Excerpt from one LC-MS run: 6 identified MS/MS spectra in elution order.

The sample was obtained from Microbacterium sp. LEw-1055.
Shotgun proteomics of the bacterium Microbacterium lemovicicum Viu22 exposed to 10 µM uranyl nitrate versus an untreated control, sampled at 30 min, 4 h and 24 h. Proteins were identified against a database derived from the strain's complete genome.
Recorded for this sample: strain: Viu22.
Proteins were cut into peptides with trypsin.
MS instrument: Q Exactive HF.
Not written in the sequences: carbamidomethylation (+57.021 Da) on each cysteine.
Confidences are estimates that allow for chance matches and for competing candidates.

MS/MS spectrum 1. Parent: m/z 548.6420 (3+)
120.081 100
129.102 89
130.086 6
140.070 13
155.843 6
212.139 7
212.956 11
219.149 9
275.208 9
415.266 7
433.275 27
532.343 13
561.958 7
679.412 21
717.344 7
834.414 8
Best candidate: ETVAHGGTVLFVGTKK
Conf.: strong
Formula: C74H122N20O22
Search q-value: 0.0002
Precursor neutral mass: 1642.904 Da
Marked peaks: [(120.08, "imm. F"), (129.10, "y1-H2O"), (433.28, "y4"), (679.41, "y6"), (532.34, "y5"), (275.21, "y2"), (834.41, "b9-H2O"), (415.27, "y4-H2O"), (130.09, "y1-NH3")]

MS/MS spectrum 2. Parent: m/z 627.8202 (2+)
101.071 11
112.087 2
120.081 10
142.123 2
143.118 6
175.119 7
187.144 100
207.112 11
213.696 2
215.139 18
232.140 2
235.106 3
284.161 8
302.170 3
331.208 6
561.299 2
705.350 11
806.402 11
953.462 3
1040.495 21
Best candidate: TISFTGSTEVGR
Conf.: very strong
Formula: C53H87N15O20
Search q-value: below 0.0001
Precursor neutral mass: 1253.626 Da
Marked peaks: [(187.14, "a2"), (1040.50, "y10"), (215.14, "b2"), (806.40, "y8"), (207.11, "int. SF-CO"), (705.35, "y7"), (120.08, "imm. F"), (284.16, "b3-H2O"), (175.12, "y1"), (331.21, "y3"), (302.17, "b3"), (235.11, "int. SF"), (953.46, "y9"), (232.14, "y2"), (561.30, "y5"), (112.09, "imm. R-NH3")]

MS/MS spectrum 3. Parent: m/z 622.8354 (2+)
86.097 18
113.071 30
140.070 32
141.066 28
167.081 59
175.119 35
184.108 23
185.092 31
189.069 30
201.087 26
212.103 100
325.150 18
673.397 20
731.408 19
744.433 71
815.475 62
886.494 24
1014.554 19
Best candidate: GTAEAAASALGAVR
Conf.: strong
Formula: C51H89N17O19
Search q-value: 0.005
Precursor neutral mass: 1243.656 Da
Marked peaks: [(212.10, "b3-H2O"), (744.43, "y8"), (815.48, "y9"), (175.12, "y1"), (141.07, "b2-H2O"), (201.09, "int. AE"), (886.49, "y10"), (673.40, "y7"), (86.10, "imm. L/I")]

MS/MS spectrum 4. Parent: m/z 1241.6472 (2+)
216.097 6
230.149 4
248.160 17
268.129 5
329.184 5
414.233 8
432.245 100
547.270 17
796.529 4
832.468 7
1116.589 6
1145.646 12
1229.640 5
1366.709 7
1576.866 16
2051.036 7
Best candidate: TGGIETFEAPIHISNVAVVDPSTK
Conf.: strong
Formula: C110H176N28O37
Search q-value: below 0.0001
Precursor neutral mass: 2481.280 Da
Marked peaks: [(432.25, "y4"), (547.27, "y5"), (248.16, "y2"), (1576.87, "y15"), (414.23, "y4-H2O"), (2051.04, "b20"), (1366.71, "b13"), (1116.59, "y11"), (216.10, "b3"), (329.18, "b4"), (230.15, "y2-H2O")]

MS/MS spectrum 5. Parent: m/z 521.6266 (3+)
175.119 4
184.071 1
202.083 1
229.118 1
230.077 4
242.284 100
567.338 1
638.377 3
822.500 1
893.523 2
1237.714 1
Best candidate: NDVLDIAAIAAIAHR
Conf.: strong
Formula: C68H115N21O21
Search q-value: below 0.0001
Precursor neutral mass: 1561.858 Da
Marked peaks: [(175.12, "y1"), (230.08, "b2"), (638.38, "y6"), (893.52, "y9"), (822.50, "y8"), (567.34, "y5"), (202.08, "a2")]

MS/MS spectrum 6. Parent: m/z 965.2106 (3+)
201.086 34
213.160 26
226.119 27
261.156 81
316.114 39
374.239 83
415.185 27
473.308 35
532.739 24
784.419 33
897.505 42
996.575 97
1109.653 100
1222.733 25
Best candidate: VIQEGKELVIIAEDVEGEALATLVLNK
Conf.: strong
Formula: C129H221N31O43
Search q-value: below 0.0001
Precursor neutral mass: 2892.610 Da
Marked peaks: [(1109.65, "b10"), (996.58, "b9"), (374.24, "y3"), (261.16, "y2"), (897.51, "b8"), (316.11, "int. AED"), (473.31, "y4"), (201.09, "int. AE"), (784.42, "b7"), (415.19, "int. AEDV"), (213.16, "b2"), (1222.73, "b11")]